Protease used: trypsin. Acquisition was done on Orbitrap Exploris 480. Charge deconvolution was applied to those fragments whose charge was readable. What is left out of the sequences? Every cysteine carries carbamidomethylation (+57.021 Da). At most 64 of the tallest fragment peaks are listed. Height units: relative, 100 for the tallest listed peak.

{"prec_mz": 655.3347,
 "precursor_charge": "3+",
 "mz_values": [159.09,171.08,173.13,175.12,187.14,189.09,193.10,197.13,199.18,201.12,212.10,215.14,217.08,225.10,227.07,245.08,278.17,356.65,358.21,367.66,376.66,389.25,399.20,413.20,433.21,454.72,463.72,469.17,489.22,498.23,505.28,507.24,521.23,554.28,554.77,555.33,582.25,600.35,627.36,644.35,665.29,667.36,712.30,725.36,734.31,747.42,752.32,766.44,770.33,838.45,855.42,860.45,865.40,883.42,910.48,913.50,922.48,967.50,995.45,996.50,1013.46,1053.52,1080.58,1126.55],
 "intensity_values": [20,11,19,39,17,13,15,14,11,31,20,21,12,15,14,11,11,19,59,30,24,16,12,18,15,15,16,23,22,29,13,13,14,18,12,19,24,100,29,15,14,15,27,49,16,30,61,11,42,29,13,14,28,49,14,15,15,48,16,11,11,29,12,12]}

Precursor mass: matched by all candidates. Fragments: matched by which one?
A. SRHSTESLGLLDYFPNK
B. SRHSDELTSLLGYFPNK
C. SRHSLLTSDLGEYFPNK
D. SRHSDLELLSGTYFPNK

Candidate B. Matched b and y ions per candidate: 2 for A, 11 for B, 4 for C and 3 for D.

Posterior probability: 99%
Fragment annotation:
358.21	y3
725.36	y6
838.45	y7
498.23	b9-H2O^2
712.30	b6
469.17	HSDE internal
356.65	b6^2
413.20	b7^2
463.72	b8^2
995.45	b9-H2O
454.72	b8-H2O^2
505.28	y4
507.24	b9^2
1126.55	b10
554.77	b10-H2O^2
1013.46	b9